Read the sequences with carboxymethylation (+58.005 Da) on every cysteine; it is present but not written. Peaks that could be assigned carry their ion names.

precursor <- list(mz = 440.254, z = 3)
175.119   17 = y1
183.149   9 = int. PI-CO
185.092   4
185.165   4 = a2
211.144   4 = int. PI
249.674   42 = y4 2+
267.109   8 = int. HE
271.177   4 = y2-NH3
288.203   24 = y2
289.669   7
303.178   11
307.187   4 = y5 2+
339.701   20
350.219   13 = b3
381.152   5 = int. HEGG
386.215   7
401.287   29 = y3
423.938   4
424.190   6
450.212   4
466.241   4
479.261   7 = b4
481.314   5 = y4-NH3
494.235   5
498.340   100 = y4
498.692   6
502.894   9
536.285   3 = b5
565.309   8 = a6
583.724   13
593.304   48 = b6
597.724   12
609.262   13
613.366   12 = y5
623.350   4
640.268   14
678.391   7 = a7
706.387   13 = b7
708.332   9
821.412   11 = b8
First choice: IVHEGGIDPILR, probability 99%
Molecular formula: C59H99N17O17
Calculated mass: 1317.7405 Da
Explained intensity: 71%
Backbone bonds with an ion: 9 of 11
Precursor neutral mass: 1317.740 Da
Residues the ladder does not order: I1-H3

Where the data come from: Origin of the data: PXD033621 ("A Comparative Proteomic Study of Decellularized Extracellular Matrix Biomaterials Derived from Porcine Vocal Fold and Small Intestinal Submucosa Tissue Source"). In terms of species, the sample is from Sus scrofa. Proteins were subjected to digestion with trypsin. The instrument was Orbitrap Fusion.